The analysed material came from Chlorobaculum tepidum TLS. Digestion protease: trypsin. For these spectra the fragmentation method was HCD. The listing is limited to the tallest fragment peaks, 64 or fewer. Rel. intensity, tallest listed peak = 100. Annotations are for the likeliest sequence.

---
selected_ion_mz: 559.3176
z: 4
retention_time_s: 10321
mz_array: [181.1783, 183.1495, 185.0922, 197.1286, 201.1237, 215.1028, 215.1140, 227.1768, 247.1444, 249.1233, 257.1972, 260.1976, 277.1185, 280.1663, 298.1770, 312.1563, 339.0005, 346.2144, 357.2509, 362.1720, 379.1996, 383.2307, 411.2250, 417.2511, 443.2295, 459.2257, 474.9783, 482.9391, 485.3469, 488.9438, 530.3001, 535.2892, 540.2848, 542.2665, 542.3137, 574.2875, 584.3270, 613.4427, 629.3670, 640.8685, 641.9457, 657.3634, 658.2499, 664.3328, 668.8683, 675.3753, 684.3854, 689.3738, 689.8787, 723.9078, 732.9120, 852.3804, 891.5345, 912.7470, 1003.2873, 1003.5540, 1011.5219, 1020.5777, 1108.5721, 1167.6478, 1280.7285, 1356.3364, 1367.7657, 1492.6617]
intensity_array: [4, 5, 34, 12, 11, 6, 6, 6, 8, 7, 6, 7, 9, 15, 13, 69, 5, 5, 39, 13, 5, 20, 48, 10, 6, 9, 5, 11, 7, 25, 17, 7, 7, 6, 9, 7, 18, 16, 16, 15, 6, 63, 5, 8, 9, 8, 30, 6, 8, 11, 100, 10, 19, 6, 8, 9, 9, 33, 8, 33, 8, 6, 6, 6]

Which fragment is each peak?
260.1976  y2 +LK
357.2509  y3 +P
485.3469  y4 +K
613.4427  y5 +K
891.5345  y7 +YD
1020.5777  y8 +E
1167.6478  y9 +F
584.3270  y9^2
1280.7285  y10 +I
640.8685  y10^2
1367.7657  y11 +S
684.3854  y11^2
732.9120  y12^2 +P
488.9438  y12^3
197.1286  b2 +PV
312.1563  b3 +D
411.2250  b4 +V
657.3634  b6 +FV
1003.5540  y8-NH3
675.3753  y11-H2O^2
723.9078  y12-H2O^2
540.2848  b5-H2O
383.2307  a4
629.3670  a6
185.0922  internal PS
201.1237  internal SI
215.1028  internal VD
247.1444  internal VF
249.1233  internal FE-CO
257.1972  internal KK
277.1185  internal FE
280.1663  internal IPS-H2O
298.1770  internal IPS
346.2144  internal VFV
362.1720  internal DVF
535.2892  internal YDKK
574.2875  internal PSIFE

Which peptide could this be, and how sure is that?
PVDVFVIPSIFEYDKKPLK, probability 99%

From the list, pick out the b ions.
b2, b3, b4 and b6.

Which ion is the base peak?
Ion: y12^2. m/z: 732.9120. Corresponds to the last 12 residues (PSIFEYDKKPLK), charge 2+.